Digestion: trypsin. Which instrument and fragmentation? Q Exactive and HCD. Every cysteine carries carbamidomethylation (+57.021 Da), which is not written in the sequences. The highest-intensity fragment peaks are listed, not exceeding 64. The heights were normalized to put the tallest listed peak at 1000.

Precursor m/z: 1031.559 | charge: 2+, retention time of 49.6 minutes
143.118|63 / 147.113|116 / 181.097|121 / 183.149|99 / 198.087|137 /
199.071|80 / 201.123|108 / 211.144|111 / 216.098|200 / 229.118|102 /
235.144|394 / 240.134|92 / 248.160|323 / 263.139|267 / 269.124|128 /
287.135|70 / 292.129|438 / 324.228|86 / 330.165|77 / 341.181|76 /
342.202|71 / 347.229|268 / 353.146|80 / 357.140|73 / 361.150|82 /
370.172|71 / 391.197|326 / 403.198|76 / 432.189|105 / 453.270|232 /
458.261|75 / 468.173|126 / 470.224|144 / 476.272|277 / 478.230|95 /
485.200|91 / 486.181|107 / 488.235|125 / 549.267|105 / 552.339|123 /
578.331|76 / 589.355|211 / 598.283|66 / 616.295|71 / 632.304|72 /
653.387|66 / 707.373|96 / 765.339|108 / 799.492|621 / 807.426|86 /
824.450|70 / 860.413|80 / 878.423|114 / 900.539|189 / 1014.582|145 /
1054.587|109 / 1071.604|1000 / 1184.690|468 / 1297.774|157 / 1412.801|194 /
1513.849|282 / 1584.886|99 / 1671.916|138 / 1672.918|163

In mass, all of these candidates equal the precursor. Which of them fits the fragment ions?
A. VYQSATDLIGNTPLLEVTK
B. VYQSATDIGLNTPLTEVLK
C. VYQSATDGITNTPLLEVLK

VYQSATDLIGNTPLLEVTK, choice A.

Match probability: 99%
Ion assignments:
147.11 y1
248.16 y2
347.23 y3
476.27 y4
589.36 y5
799.49 y7
900.54 y8
1014.58 y9
1071.60 y10
1184.69 y11
1297.77 y12
1412.80 y13
1513.85 y14
1584.89 y15
1671.92 y16
263.14 b2
391.20 b3
478.23 b4
549.27 b5
765.34 b7
878.42 b8
458.26 y4-H2O
1054.59 y10-NH3
632.30 b6-H2O
860.41 b8-H2O
235.14 a2
183.15 int(PL-CO)
198.09 int(QS-H2O)
201.12 int(VT)
211.14 int(PL)
216.10 int(QS)
229.12 int(DL)
269.12 int(QSA-H2O)
287.14 int(QSA)
292.13 int(YQ)
324.23 int(PLL)
330.17 int(TDL)
342.20 int(DLI)
370.17 int(GNTP)
453.27 int(PLLE)
552.34 int(PLLEV)
653.39 int(PLLEVT)
1672.92 y16 isotope